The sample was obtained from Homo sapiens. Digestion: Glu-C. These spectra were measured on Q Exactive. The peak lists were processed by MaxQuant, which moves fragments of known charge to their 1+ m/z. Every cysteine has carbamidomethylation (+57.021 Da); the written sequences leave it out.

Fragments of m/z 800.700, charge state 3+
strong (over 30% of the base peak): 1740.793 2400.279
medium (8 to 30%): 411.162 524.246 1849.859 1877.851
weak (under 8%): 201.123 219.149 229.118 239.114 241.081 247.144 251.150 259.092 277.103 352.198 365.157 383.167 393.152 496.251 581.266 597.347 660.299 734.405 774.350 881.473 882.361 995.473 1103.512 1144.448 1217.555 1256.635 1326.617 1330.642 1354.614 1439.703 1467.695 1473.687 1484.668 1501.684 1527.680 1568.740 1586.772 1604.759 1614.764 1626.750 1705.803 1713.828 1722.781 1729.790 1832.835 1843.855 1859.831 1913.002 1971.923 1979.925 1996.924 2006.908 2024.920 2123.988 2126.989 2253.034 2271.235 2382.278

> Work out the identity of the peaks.
1740.79 [b16], 1877.85 [b17], 1849.86 [a17], 524.25 [b5], 411.16 [b4], 1859.83 [b17-H2O], 1996.92 [a18], 2024.92 [b18], 259.09 [y2-H2O], 496.25 [a5], 383.17 [a4], 1626.75 [b15], 1722.78 [b16-H2O], 995.47 [y17++], 1144.45 [b11], 882.36 [b9], 1256.64 [y10], 660.30 [y5], 277.10 [y2], 1527.68 [b14], 393.15 [b4-H2O], 2123.99 [b19], 352.20 [internal THL], 581.27 [b6], 2253.03 [b20], 2126.99 [y18], 1971.92 [y17-H2O], 2006.91 [b18-H2O]

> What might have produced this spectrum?
GDTHLGGEDFDNRLVNHFVEE (prob. 99%)

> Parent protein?
Heat shock 70 kDa protein 1A (HSPA1A, P0DMV8), residues 224 to 244.

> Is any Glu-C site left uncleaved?
Yes; the enzyme missed 2, after E8 and E20.